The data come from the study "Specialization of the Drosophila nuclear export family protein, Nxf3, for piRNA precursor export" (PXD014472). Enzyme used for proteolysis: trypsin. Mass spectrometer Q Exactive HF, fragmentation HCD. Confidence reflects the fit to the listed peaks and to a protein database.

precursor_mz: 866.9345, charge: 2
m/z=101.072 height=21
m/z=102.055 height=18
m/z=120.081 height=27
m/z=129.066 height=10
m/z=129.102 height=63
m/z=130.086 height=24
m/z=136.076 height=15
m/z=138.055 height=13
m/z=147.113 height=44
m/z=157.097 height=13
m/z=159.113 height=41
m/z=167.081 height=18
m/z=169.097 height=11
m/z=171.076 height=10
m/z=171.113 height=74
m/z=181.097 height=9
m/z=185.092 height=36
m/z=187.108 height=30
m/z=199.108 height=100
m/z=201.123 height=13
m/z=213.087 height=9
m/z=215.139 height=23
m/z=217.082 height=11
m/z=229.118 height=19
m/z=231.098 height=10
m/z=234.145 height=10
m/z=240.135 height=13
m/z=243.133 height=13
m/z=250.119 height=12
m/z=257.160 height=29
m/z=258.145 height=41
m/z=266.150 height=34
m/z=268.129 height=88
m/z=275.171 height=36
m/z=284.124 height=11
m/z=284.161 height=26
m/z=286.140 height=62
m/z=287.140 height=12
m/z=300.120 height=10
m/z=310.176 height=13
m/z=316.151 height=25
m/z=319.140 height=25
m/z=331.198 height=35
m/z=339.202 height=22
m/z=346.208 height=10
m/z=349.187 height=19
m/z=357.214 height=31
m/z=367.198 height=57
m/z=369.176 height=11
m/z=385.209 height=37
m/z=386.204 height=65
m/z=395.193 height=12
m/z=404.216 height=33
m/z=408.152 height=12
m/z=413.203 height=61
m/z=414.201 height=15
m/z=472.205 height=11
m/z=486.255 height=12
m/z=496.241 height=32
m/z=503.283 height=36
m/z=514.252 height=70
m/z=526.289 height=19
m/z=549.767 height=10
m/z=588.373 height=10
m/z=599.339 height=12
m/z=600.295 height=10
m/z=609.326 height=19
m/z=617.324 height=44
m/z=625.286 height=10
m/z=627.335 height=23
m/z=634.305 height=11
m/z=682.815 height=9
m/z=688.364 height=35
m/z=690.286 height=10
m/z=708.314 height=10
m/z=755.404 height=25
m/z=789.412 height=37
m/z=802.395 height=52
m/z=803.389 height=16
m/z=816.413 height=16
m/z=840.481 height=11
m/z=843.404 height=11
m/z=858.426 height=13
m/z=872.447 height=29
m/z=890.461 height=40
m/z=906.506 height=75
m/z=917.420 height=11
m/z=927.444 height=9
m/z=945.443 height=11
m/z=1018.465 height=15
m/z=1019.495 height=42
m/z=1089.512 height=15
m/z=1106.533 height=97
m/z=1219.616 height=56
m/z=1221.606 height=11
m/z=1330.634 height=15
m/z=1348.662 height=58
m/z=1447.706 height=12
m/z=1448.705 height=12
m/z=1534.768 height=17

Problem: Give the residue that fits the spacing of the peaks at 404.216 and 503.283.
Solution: Observed difference: 99.067. Matching residue: valine (V). Residue mass: 99.068.

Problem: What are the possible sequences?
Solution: TPSVELSETTANVEQK
P(correct): 99%

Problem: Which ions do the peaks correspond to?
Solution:
y1	147.113
y2	275.171
y3	404.216
y4	503.283
y5	617.324
y6	688.364
y7	789.412
y8	890.461
y9	1019.495
y10	1106.533
y11	1219.616
y12	1348.662
y14	1534.768
y15^2	816.413
b2	199.108
b3	286.140
b4	385.209
b5	514.252
b6	627.335
b8	843.404
y1-H2O	129.102
y1-NH3	130.086
y2-H2O	257.160
y3-H2O	386.204
y4-NH3	486.255
y5-NH3	600.295
y8-H2O	872.447
y10-NH3	1089.512
b2-H2O	181.097
b3-H2O	268.129
b4-H2O	367.198
b5-H2O	496.241
b6-H2O	609.326
a2	171.113
a3	258.145
a4	357.214
a6	599.339
prec-NH3^2	858.426
int(PS-CO)	157.097
int(SV-CO)	159.113
int(PS-H2O)	167.081
int(SV-H2O)	169.097
int(PS)	185.092
int(SV)	187.108
int(LS)	201.123
int(ET-H2O)	213.087
int(EL-CO)	215.139
int(SE)	217.082
int(VE)	229.118
int(ET)	231.098
int(EL)	243.133
int(PSV-H2O)	266.150
int(PSV)	284.161
int(SVE)	316.151
int(PSVE)	413.203
int(ANVE)	414.201
int(PSVEL)	526.289
imm. Q	101.072
imm. E	102.055